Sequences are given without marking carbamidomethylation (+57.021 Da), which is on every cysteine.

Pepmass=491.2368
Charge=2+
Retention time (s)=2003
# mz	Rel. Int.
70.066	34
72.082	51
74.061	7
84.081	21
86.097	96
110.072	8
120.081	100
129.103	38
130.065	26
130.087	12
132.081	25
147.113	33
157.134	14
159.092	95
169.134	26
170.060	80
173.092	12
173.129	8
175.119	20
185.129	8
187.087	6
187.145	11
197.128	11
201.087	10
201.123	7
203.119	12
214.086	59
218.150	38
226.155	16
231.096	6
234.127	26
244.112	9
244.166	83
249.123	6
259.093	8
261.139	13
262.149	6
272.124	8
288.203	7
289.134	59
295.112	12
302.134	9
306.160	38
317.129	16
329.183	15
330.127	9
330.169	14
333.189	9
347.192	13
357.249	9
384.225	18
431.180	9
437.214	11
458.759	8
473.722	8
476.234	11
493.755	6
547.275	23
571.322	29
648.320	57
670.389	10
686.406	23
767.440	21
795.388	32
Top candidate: WFTAEEAK - confident
Modifications: none; Formula: C46H64N10O14; Monoisotopic mass: 980.4603 Da; Mass error: -1.3 ppm; Explained intensity: 38%; Bond coverage: 7 of 7; Protein's organism: Frankia alni
Peak annotations: 74.06 Imm-T, 84.08 Imm-K-NH3, 120.08 Imm-F, 129.10 y1-H2O, 130.09 y1-NH3, 147.11 y1, 159.09 Imm-W, 201.12 y2-NH3, 218.15 y2, 302.13 internal-TAE, 306.16 a2, 329.18 y3-H2O, 330.13 internal-AEE, 330.17 y3-NH3, 347.19 y3, 431.18 internal-TAEE, 476.23 y4, 547.28 y5, 648.32 y6, 795.39 y7

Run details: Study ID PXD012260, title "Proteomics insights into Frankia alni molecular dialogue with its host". Species: Frankia alni ACN14a. Recorded for this sample: strain: ACN14a. The proteins underwent trypsin digestion. MS used: Q Exactive.